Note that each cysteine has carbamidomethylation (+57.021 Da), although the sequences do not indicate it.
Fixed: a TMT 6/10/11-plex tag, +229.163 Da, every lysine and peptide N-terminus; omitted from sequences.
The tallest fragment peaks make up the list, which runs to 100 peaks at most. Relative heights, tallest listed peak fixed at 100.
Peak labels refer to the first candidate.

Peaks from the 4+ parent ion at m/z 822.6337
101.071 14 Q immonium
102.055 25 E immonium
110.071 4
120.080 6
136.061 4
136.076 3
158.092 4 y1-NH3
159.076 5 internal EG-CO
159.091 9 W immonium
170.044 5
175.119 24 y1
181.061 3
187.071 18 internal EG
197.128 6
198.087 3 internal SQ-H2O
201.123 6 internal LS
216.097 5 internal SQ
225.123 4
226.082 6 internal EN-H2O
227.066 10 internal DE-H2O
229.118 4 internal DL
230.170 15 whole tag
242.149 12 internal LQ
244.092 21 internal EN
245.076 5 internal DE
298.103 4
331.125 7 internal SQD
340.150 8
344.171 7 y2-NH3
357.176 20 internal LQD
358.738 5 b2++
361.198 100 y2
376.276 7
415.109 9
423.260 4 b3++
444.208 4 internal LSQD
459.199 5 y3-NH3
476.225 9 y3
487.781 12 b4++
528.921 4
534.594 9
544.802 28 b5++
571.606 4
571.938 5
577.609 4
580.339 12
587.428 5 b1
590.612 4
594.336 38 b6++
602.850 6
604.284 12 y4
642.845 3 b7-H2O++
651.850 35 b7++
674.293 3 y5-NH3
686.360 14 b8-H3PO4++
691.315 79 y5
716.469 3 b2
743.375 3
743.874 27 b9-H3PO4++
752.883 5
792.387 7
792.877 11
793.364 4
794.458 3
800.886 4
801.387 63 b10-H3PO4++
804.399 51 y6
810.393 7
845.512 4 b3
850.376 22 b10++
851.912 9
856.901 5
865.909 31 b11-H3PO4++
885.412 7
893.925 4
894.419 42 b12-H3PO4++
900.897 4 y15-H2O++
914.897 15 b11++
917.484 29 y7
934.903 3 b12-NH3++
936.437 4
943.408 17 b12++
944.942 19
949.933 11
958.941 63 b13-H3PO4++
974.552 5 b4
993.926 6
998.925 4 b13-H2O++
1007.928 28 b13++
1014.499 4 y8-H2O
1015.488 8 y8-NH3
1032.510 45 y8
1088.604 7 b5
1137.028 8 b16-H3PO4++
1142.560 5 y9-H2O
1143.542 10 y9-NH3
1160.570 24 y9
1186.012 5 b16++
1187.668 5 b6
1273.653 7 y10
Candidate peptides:
- KEEENVDS[+79.9663]DDEGELQDLLSQDWR, probability 0.99
Cleavages seen: 20 of 22
From protein: Zinc finger protein 830 (Znf830, Q3MHS2)
Residues: 342-364
Taxon: Rattus norvegicus
Neutral mass: 3286.506 Da

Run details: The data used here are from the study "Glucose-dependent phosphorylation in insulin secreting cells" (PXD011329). The sample analysed here came from Rattus norvegicus. Recorded for this sample: strain: INS-1E; material: cell lysate; medium: Krebs-Ringer bicarbonate HEPES buffer; extract: TiO2 phosphopeptide-enriched; multiplexed conditions: high glucose 16.7 mM and low glucose 2.5 mM at 5, 30 and 60 min. Digest: trypsin. MS used: LTQ Orbitrap Elite.